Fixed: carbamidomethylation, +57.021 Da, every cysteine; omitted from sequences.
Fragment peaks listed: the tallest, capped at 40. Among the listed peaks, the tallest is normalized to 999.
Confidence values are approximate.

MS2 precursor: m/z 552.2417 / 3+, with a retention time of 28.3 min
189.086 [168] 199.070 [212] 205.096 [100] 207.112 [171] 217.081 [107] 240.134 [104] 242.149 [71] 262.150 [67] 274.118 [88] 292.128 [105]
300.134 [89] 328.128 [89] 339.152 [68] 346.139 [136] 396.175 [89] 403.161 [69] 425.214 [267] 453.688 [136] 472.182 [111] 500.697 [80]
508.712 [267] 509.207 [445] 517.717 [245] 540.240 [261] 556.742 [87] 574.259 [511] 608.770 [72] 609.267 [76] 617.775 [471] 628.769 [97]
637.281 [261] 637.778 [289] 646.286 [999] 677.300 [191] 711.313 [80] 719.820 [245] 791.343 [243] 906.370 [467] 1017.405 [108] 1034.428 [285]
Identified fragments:
646.29: y(11)++
574.26: y(9)++
617.78: y(10)++
906.37: y(7)
509.21: y(8)-NH3++
637.78: y(11)-NH3++
1034.43: y(8)
508.71: y(8)-H2O++
425.21: y(3)
637.28: y(11)-H2O++
540.24: y(4)
517.72: y(8)++
719.82: y(12)++
791.34: y(6)
199.07: b(2)-H2O
677.30: y(5)
189.09: a(2)
453.69: y(7)++
346.14: b(3)-H2O
1017.41: y(8)-NH3
217.08: b(2)
292.13: internal SFG
205.10: internal FG
396.18: y(6)++
274.12: internal SFG-H2O
711.31: y(12)-NH3++
609.27: y(10)-NH3++
608.77: y(10)-H2O++
242.15: internal LQ
403.16: b(4)-H2O
339.15: y(5)++
262.15: y(2)
Best hit: ESFGSLQDNHDYSR
Estimated confidence: 0.99
Molecular formula: C69H99N21O27; Calculated monoisotopic mass: 1653.7019 Da; Matched intensity: 90%; Backbone bonds with an ion: 11 of 13; Organism: Chaetomium thermophilum; Precursor neutral mass: 1653.703 Da; Order not fixed by the main ion series: E1-S2, S13-R14

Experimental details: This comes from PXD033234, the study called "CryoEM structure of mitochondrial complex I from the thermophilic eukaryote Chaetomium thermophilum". The sample was obtained from Thermochaetoides thermophila. Sample conditions: material: purified mitochondrial complex I. Digestion protease: trypsin. The spectra come from Orbitrap Fusion Lumos, and fragmentation was by HCD.